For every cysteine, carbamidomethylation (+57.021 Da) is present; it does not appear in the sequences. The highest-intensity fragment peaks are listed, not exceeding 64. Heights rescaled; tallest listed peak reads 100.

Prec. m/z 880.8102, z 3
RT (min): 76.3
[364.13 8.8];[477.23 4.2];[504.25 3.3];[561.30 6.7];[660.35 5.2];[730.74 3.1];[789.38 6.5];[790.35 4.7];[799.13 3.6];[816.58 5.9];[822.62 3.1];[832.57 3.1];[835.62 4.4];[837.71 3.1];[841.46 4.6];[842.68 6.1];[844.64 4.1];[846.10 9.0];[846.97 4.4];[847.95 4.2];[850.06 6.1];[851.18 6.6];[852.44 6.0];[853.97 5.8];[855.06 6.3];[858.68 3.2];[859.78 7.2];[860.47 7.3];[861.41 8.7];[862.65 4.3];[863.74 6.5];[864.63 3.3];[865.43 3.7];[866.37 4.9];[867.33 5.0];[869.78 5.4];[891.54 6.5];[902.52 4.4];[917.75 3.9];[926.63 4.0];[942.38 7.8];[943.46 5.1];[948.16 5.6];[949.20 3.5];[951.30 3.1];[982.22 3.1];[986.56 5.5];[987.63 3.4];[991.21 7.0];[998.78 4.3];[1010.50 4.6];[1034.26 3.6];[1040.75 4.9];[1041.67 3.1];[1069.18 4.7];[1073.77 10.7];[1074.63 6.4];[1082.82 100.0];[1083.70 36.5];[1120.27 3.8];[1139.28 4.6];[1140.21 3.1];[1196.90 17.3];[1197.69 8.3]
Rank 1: TFDLPATIPKLDTPDLLEVGTQQK
Chance of being right: 0.99
Other contenders: nothing close
Modifications: none
Molecular formula: C119H194N28O39
Monoisotopic mass: 2639.4058 Da
Precursor error: +1.1 ppm
Share of listed intensity explained: 44%
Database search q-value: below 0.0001
From protein: Intercellular adhesion molecule 1 (Icam1, P13597)
Protein positions: 213-236
Neutral mass: 2639.409 Da
Interpreted peaks:
[364.13 8.8] <b3>;[477.23 4.2] <b4>;[504.25 3.3] <y4>;[561.30 6.7] <y5>;[660.35 5.2] <y6>;[730.74 3.1] <?>;[789.38 6.5] <y7>;[790.35 4.7] <?>;[799.13 3.6] <?>;[816.58 5.9] <?>;[822.62 3.1] <?>;[832.57 3.1] <?>;[835.62 4.4] <?>;[837.71 3.1] <?>;[841.46 4.6] <?>;[842.68 6.1] <?>;[844.64 4.1] <?>;[846.10 9.0] <?>;[846.97 4.4] <?>;[847.95 4.2] <?>;[850.06 6.1] <?>;[851.18 6.6] <?>;[852.44 6.0] <?>;[853.97 5.8] <?>;[855.06 6.3] <?>;[858.68 3.2] <?>;[859.78 7.2] <?>;[860.47 7.3] <?>;[861.41 8.7] <b16-NH3^2+ or b16-H2O^2+>;[862.65 4.3] <?>;[863.74 6.5] <?>;[864.63 3.3] <?>;[865.43 3.7] <?>;[866.37 4.9] <?>;[867.33 5.0] <?>;[869.78 5.4] <?>;[891.54 6.5] <y16^2+>;[902.52 4.4] <y8>;[917.75 3.9] <?>;[926.63 4.0] <b17^2+>;[942.38 7.8] <?>;[943.46 5.1] <?>;[948.16 5.6] <y17^2+>;[949.20 3.5] <?>;[951.30 3.1] <?>;[982.22 3.1] <?>;[986.56 5.5] <?>;[987.63 3.4] <?>;[991.21 7.0] <?>;[998.78 4.3] <?>;[1010.50 4.6] <?>;[1034.26 3.6] <y19^2+>;[1040.75 4.9] <?>;[1041.67 3.1] <?>;[1069.18 4.7] <b20^2+>;[1073.77 10.7] <y20-H2O^2+>;[1074.63 6.4] <?>;[1082.82 100.0] <y20^2+>;[1083.70 36.5] <?>;[1120.27 3.8] <?>;[1139.28 4.6] <y21^2+>;[1140.21 3.1] <?>;[1196.90 17.3] <y22^2+>;[1197.69 8.3] <?>

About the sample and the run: This one is from Mus musculus. Recorded for this sample: material: pulmonary artery smooth muscle cells; treatment: hypoxia. Peptides were generated by digestion with trypsin. MS instrument: Orbitrap Fusion ETD. Fragment m/z values are accurate only to about 0.5.